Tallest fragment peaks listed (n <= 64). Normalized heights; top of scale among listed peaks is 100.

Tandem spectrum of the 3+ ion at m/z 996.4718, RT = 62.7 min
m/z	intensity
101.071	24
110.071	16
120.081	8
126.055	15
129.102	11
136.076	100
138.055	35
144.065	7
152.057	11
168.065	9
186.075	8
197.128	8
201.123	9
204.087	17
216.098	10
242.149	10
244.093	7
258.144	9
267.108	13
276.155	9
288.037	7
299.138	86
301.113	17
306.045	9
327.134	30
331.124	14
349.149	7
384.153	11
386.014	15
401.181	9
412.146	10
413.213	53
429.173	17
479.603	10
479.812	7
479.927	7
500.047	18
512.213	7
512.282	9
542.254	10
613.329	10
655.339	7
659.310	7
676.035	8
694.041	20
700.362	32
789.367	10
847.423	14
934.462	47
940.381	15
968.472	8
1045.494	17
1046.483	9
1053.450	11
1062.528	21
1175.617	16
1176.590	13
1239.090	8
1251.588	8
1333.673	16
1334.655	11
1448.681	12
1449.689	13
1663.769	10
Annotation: 101.071: Imm-Q | 110.071: Imm-H | 120.081: Imm-F | 129.102: y_1-H2O+ | 136.076: Imm-Y | 201.123: internal-LS | 216.098: internal-SQ | 242.149: internal-QI | 244.093: internal-QN[Deamidated] | 258.144: y_2-H2O+ | 267.108: internal-HE | 276.155: y_2+ | 299.138: a_2+ | 301.113: internal-GQN[Deamidated] | 327.134: b_2+ | 331.124: internal-SQD | 349.149: internal-YGQ | 384.153: b_3+ | 413.213: y_3+ | 429.173: internal-QN[Deamidated]GQ | 512.213: b_4+ | 512.282: y_4+ | 613.329: y_5+ | 700.362: y_6+ | 847.423: y_7+ | 934.462: y_8+ | 940.381: b_8+ | 1045.494: y_9-NH3+ | 1053.450: b_9+ | 1062.528: y_9+ | 1175.617: y_10+ | 1333.673: y_12+ | 1448.681: y_13+ | 1449.689: y_13+ isotope | 1663.769: y_15+
Potential peptides:
#1 YYGQN[Deamidated]GQQILSASQDGTLQSFSTVHEK (95%)
Modified residues: deamidation on N5
Molecular formula: C129H195N35O47
Calculated monoisotopic mass: 2986.3945 Da
Matched intensity: 69%
Bonds covered: 17 of 26
Species: Homo sapiens
Precursor neutral mass: 2986.394 Da

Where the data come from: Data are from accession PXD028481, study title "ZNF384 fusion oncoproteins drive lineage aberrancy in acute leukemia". This sample is of Homo sapiens origin. Conditions of this sample: extract: RIME chromatin immunoprecipitation. Cleavage enzyme: trypsin. Data were collected with HCD fragmentation on Q Exactive.